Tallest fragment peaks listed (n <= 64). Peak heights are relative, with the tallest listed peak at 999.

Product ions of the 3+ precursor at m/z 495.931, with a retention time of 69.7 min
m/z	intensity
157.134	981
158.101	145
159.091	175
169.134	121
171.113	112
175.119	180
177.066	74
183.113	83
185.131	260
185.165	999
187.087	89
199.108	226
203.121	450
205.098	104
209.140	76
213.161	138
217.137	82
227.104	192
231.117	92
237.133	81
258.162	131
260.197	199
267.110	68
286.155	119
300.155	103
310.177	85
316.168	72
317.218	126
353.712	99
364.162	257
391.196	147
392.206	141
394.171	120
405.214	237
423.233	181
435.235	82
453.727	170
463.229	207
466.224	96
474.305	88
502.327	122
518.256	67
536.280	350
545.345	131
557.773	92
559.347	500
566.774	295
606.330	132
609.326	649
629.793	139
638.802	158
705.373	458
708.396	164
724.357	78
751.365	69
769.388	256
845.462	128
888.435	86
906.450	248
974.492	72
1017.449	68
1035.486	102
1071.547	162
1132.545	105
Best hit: ALMVPEHVPTTYK [very high, 99%]
Modifications: none
Formula: C68H108N16O19S
Calculated monoisotopic mass: 1484.7697 Da
Intensity explained: 31%
Bond coverage: 8 of 12
From protein: Letm1 RBD domain-containing protein (A0A8R2AQE0)
Species: Bombyx mori
Observed mass: 1484.771 Da
Ion assignments: a2 = 157.13, b2 = 185.13, PTT internal = 300.16, y2 = 310.18, b3 = 316.17, PEH internal = 364.16, y7^2 = 423.23, HVPT internal = 435.24, VPEH internal = 463.23, y9^2 = 536.28, y5 = 609.33, y6 = 708.40, y7 = 845.46, y8 = 974.49, y9 = 1071.55

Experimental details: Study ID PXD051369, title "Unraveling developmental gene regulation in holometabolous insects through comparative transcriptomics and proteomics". The sample was prepared from Bombyx mori. Proteolysis: trypsin. MS2 spectra: HCD, acquired on Orbitrap Exploris 480.